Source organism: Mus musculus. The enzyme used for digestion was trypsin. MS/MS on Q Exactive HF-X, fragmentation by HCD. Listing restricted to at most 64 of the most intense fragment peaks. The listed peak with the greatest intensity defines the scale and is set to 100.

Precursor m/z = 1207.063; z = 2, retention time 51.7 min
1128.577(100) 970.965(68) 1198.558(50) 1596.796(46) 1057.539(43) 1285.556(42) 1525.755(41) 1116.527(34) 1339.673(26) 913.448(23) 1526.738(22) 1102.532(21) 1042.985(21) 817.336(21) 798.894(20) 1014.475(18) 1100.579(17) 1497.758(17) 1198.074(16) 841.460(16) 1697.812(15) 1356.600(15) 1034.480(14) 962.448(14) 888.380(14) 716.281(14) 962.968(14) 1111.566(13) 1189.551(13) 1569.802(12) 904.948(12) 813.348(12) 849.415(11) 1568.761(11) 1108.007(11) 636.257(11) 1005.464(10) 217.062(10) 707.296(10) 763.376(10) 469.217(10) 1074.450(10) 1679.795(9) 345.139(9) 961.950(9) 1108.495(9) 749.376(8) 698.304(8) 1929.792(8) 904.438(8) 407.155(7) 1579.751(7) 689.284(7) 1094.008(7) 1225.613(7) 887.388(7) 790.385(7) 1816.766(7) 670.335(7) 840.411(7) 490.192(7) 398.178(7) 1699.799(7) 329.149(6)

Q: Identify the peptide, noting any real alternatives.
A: KLNQNSRSEAPNWATQDSGFY (99%)

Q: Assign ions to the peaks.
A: 329.15 (y2 +FY); 716.28 (y6); 817.34 (y7 +T); 888.38 (y8 +A); 1074.45 (y9 +W); 1285.56 (y11 +PN); 1356.60 (y12 +A); 841.46 (b7); 1057.54 (b9 +SE); 1128.58 (b10 +A); 1225.61 (b11 +P); 1339.67 (b12 +N); 670.34 (b12²⁺); 1525.76 (b13 +W); 763.38 (b13²⁺); 1596.80 (b14 +A); 798.89 (b14²⁺); 1697.81 (b15 +T); 849.42 (b15²⁺); 913.45 (b16²⁺ +Q); 970.97 (b17²⁺ +D); 1014.48 (b18²⁺ +S); 1042.99 (b19²⁺ +G); 1116.53 (b20²⁺ +F); 1111.57 (b10-NH3); 1579.75 (b14-NH3); 790.39 (b14-NH3²⁺); 1679.80 (b15-H2O); 840.41 (b15-H2O²⁺); 904.44 (b16-H2O²⁺); 904.95 (b16-NH3²⁺); 961.95 (b17-H2O²⁺); 962.45 (b17-NH3²⁺); 1005.46 (b18-H2O²⁺); 1034.48 (b19-NH3²⁺); 1108.01 (b20-NH3²⁺); 1100.58 (a10); 1497.76 (a13); 1198.07 (precursor-H2O²⁺); 1198.56 (precursor-NH3²⁺); 345.14 (int TQD); 398.18 (int PNW); 407.16 (int DSGF); 469.22 (int APNW)

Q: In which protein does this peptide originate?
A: Eukaryotic translation initiation factor 3 subunit E (Eif3e, P60229), residues 425 to 445.

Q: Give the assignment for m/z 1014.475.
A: That's b18²⁺ at m/z 1014.475, in other words the first 18 residues (KLNQNSRSEAPNWATQDS), charge 2+.

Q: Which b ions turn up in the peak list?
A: b7, b9, b10, b11, b12, b13, b14, b15, b16, b17, b18, b19 and b20.

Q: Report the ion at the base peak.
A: Peak at m/z 1128.577, assigned b10: the first 10 residues (KLNQNSRSEA), charge 1+.